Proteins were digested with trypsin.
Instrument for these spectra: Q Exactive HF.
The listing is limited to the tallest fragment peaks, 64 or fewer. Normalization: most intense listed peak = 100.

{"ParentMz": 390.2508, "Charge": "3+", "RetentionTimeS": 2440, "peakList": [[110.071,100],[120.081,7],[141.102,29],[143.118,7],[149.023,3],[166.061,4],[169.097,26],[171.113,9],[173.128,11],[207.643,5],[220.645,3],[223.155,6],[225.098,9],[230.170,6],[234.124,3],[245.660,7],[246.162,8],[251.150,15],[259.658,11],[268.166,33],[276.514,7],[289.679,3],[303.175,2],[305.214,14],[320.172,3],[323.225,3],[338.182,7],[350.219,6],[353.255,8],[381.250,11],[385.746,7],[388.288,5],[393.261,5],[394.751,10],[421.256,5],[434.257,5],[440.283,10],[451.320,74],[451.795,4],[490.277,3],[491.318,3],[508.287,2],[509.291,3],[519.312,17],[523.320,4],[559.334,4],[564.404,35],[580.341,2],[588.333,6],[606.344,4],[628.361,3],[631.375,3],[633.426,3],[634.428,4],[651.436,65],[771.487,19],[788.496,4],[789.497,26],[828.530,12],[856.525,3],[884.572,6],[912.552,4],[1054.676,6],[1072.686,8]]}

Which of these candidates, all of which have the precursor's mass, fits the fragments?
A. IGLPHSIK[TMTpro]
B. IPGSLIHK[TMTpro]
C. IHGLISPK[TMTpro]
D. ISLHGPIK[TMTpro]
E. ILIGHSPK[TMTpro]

A = IGLPHSIK[TMTpro].

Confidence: 95%
Fragment ions: {"H immonium": 110.071, "y1": 451.320, "y3": 651.436, "y2": 564.404, "internal GLP": 268.166, "cleaved tag": 305.214, "b4": 381.250, "b5++": 259.658, "y4++": 394.751, "internal HS": 225.098, "b2": 171.113, "a4": 353.255, "y4-H2O++": 385.746, "a2": 143.118, "internal HSI": 338.182, "y4": 788.496, "y3-H2O": 633.426, "internal HSI-H2O": 320.172, "b6++": 303.175}